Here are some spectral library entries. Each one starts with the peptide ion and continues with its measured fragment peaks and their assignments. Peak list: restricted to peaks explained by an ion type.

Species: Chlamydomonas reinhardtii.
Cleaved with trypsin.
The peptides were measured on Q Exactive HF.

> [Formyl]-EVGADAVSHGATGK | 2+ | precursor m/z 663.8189
129.102 <151> "y1-H2O"
147.112 <65> "y1"
229.117 <76> "a2"
257.113 <175> "b2"
314.134 <367> "b3"
385.169 <138> "b4"
433.245 <125> "y5"
500.203 <209> "b5"
570.302 <283> "y6"
585.299 <133> "y13(2+)"
655.313 <269> "p-NH3(2+)"
657.324 <504> "y7"
756.396 <415> "y8"
942.457 <1000> "y10"
1013.508 <468> "y11"
1070.521 <407> "y12"
Probability: 0.90